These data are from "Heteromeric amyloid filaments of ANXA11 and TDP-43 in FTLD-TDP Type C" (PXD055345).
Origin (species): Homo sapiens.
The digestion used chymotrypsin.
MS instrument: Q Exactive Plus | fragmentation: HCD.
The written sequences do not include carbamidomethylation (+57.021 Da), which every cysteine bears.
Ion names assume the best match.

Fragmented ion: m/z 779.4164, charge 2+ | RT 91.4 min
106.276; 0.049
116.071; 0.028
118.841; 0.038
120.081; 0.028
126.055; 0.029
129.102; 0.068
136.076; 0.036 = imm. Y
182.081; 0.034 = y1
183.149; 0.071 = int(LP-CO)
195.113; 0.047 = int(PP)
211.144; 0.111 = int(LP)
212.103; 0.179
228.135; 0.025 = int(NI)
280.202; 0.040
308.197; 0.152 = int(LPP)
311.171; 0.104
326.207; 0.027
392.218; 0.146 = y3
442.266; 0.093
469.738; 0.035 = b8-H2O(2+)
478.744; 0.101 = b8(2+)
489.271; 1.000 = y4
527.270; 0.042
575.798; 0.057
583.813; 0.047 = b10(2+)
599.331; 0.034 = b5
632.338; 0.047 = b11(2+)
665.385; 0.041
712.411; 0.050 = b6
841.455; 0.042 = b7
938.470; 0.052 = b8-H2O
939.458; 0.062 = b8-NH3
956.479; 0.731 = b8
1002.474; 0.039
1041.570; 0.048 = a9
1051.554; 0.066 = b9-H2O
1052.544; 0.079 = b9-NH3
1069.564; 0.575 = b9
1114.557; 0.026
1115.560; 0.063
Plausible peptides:
#1 QRISNIEDLPPLY (confidence 99%)
Formula: C70H112N18O22 | Precursor mass error: -1.0 ppm | Matched intensity: 79% | Cleavages seen: 8 of 12 | Source protein: Double-stranded RNA-specific editase 1 (ADARB1, P78563) | Measured neutral mass: 1556.818 Da